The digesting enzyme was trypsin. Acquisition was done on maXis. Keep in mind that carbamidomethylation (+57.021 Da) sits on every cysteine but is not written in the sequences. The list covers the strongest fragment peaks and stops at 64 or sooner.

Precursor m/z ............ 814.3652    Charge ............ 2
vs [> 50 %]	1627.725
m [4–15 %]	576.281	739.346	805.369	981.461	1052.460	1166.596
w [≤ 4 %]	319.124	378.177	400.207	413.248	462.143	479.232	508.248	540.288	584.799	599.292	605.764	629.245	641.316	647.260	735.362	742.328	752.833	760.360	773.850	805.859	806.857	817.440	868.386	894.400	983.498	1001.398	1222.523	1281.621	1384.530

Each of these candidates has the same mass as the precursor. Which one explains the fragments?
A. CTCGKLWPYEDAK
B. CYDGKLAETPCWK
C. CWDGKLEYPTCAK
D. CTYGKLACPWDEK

C: CWDGKLEYPTCAK. The b and y ions that match come to 0 for A, 0 for B, 12 for C and 0 for D.

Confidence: 0.99
Ions assigned: 319.124 (a2), 378.177 (y3), 462.143 (b3), 479.232 (y4), 576.281 (y5), 629.245 (b5-H2O), 641.316 (y11 2+), 647.260 (b5), 739.346 (y6), 742.328 (b6-H2O), 805.369 (parent-H2O 2+), 805.859 (parent-NH3 2+), 868.386 (y7), 981.461 (y8), 1052.460 (b8), 1166.596 (y10), 1281.621 (y11), 1627.725 (parent)